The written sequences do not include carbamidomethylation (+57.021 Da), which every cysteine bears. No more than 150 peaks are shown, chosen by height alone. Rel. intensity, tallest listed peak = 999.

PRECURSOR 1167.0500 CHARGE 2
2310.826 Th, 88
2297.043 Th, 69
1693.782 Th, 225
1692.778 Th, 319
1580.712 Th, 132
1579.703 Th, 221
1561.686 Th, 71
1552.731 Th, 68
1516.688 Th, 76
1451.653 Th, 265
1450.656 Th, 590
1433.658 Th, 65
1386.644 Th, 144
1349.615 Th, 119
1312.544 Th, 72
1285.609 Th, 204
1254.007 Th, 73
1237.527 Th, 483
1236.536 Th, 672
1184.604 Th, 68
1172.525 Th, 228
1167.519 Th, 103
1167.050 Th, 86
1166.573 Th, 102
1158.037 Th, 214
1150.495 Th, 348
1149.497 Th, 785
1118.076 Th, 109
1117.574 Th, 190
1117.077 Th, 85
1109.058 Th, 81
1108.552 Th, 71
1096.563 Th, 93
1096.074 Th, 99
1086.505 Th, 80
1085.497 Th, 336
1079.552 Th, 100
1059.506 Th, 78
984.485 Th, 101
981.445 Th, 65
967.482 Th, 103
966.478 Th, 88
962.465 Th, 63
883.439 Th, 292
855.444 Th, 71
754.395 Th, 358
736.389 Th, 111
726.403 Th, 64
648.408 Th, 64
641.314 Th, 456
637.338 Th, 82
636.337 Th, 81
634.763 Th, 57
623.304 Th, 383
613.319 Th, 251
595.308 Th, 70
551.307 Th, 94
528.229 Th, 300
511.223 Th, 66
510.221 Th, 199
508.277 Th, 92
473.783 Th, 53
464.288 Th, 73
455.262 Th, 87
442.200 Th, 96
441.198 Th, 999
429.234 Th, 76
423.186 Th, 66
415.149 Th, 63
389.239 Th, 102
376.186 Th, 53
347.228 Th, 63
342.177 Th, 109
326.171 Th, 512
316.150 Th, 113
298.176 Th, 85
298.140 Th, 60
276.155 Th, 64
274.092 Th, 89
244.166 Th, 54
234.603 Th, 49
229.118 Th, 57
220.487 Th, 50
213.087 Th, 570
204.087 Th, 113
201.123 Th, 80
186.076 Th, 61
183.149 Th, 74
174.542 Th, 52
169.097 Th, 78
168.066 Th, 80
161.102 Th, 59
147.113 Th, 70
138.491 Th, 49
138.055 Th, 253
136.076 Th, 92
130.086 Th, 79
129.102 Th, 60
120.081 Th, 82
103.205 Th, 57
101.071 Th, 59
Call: PDIDSLLETLSPEEM(ox)EELEK (confidence 0.99)
Formula: C99H161N21O41S
Precursor error: -1.1 ppm
Backbone bonds with an ion: 13 of 19
Source protein: Leiomodin-1 (LMOD1, P29536)
Position in protein: 15-34
Protein's organism: Homo sapiens
Stretches of unproven order: P1-D2, P12-E17
Ions assigned:
147.113 → y1
276.155 → y2
389.239 → y3
1149.497 → y9
1236.536 → y10
1349.615 → y11
1450.656 → y12
1579.703 → y13
1692.778 → y14
213.087 → b2
326.171 → b3
441.198 → b4
528.229 → b5
641.314 → b6
754.395 → b7
883.439 → b8
984.485 → b9
1184.604 → b11
129.102 → y1-H2O
130.086 → y1-NH3
1085.497 → y9-CH4SO
1172.525 → y10-CH4SO
1285.609 → y11-CH4SO
1561.686 → y13-H2O
423.186 → b4-H2O
510.221 → b5-H2O
623.304 → b6-H2O
736.389 → b7-H2O
966.478 → b9-H2O
1079.552 → b10-H2O
298.176 → a3
613.319 → a6
726.403 → a7
855.444 → a8
1158.037 → precursor-H2O++
1167.050 → precursor++
201.123 → int SL
229.118 → int DI
298.140 → int IDS-H2O
316.150 → int IDS
429.234 → int IDSL
442.200 → b4 isotope
511.223 → b5-H2O isotope
967.482 → b9-H2O isotope
1086.505 → y9-CH4SO isotope
1150.495 → y9 isotope
1451.653 → y12 isotope
1580.712 → y13 isotope
1693.782 → y14 isotope

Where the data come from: The sample analysed here came from Homo sapiens. Sample details: method: Q Exactive. Fragmentation | HCD.